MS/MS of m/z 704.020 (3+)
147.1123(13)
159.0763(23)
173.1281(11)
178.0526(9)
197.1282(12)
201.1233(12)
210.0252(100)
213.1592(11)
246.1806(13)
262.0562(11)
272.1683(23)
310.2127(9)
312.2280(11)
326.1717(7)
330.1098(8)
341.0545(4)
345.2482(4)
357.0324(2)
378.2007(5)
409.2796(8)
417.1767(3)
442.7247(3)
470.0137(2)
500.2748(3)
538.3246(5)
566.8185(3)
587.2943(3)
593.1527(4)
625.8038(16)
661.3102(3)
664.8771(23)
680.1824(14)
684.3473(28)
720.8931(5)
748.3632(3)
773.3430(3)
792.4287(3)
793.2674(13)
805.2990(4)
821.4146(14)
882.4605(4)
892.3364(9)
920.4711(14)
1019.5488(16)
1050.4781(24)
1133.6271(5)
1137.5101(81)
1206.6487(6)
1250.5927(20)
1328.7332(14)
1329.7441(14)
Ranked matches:
1. MSETGFEPVIVVHPWEPR [good]
Explained intensity: 31% | Bond coverage: 8 of 17 | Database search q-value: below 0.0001 | Source protein: TFG domain-containing protein (B0205.8, O61743) | Location: 25-42 | Species: Caenorhabditis elegans | Observed mass: 2109.038 Da | Residues whose order the peaks leave open: M1-E7, P8-V9, W15-E16, P17-R18
Peak assignments:
* 272.1683 = y2
* 310.2127 = PVI internal
* 312.2280 = VIV internal
* 326.1717 = EPV internal
* 330.1098 = b3-H2O
* 409.2796 = PVIV internal
* 566.8185 = y9^2
* 587.2943 = y4
* 664.8771 = y11^2
* 684.3473 = y5
* 720.8931 = y12-NH3^2
* 821.4146 = y6
* 920.4711 = y7
* 1019.5488 = y8
* 1328.7332 = y11
* 1329.7441 = y11 isotope

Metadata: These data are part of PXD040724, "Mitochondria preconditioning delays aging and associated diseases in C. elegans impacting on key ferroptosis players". Species: Caenorhabditis elegans. Sample details: material: whole worms; extract: tryptic digest of worm lysate. enzyme=trypsin. Spectrometer: Q Exactive.